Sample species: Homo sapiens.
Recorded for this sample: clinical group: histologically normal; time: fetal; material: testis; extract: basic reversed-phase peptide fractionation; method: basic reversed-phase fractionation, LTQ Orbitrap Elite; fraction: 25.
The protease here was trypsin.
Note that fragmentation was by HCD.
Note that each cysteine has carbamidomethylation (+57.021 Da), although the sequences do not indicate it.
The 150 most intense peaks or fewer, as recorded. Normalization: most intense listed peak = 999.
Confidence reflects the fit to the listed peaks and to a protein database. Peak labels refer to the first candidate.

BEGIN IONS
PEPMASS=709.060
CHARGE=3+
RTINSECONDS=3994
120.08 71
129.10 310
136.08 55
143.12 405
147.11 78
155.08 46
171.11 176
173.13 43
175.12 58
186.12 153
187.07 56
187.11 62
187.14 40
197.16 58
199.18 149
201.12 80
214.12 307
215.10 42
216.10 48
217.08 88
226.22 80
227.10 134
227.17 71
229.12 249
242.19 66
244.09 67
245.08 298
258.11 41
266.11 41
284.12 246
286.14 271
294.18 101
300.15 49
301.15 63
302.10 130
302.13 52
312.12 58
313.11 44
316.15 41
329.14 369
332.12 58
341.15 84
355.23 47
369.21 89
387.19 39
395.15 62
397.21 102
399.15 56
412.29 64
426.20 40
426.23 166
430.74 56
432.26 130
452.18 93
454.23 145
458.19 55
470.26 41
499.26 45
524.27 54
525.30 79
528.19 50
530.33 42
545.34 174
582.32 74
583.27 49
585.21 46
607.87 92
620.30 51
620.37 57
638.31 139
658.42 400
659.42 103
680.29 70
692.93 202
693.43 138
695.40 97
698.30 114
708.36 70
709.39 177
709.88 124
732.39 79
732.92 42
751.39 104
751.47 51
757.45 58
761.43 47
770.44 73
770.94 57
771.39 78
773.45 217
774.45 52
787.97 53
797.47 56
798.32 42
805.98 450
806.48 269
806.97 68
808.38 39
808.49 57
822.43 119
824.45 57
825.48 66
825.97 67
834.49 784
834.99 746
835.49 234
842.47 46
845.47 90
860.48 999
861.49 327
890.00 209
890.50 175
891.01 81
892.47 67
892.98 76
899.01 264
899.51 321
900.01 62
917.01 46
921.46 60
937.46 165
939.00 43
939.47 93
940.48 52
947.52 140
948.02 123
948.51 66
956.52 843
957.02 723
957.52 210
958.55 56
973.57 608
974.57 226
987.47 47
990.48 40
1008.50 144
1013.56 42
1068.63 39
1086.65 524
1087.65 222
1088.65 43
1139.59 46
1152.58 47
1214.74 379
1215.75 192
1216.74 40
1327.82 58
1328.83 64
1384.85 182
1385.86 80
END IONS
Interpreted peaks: y1-H2O (129.10), int. GL-CO (143.12), y1 (147.11), int. GP (155.08), int. GL (171.11), int. IS-CO (173.13), a2 (186.12), int. EG (187.07), int. LI-CO (199.18), int. IS (201.12), b2 (214.12), int. DE-CO (217.08), int. PE (227.10), int. LI (227.17), int. ID (229.12), int. LK (242.19), int. DE (245.08), int. EGP-H2O (266.11), int. EGP (284.12), int. EGL (300.15), a3 (301.15), int. DEG (302.10), int. ISD (316.15), b3 (329.14), int. GPEG (341.15), int. PEGL (397.21), int. DEGP (399.15), int. GLKL (412.29), y7^2 (430.74), y3 (432.26), b4 (458.19), int. PEGLK (525.30), y4 (545.34), y10^2 (607.87), y5 (658.42), y5 isotope (659.42), y12^2 (692.93), y12^2 isotope (693.43), y13^2 (757.45), y6 (773.45), y6 isotope (774.45), y14-NH3^2 (797.47), b8 (798.32), y14^2 (805.98), y14^2 isotope (806.48), y14^2 2nd isotope (806.97), y15-H2O^2 (825.48), y15-NH3^2 (825.97), y15^2 (834.49), y15^2 isotope (834.99), y15^2 2nd isotope (835.49), y7-H2O (842.47), y7 (860.48), y7 isotope (861.49), y16-H2O^2 (890.00), y16-H2O^2 isotope (890.50), y16-H2O^2 2nd isotope (891.01), y16^2 (899.01), y16^2 isotope (899.51), y16^2 2nd isotope (900.01), y17-H2O^2 (947.52), y17-H2O^2 isotope (948.02), y17-H2O^2 2nd isotope (948.51), y17^2 (956.52), y17^2 isotope (957.02), y17^2 2nd isotope (957.52), y8 (973.57), y8 isotope (974.57), y9-H2O (1068.63), y9 (1086.65), y9 isotope (1087.65), y9 2nd isotope (1088.65), b11 (1152.58), y10 (1214.74), y10 isotope (1215.75), y10 2nd isotope (1216.74), y11 (1327.82), y11 isotope (1328.83), y12 (1384.85), y12 isotope (1385.86)
Rank 1: (+43.01)-GIDEGPEGLKLISDIIREK 99%
Molecular formula: C92H157N25O32; Calculated mass: 2124.1426 Da; Bond coverage: 16 of 18; Protein match: Glycerol-3-phosphate dehydrogenase 1-like protein (GPD1L, Q8N335); Position in protein: 123-141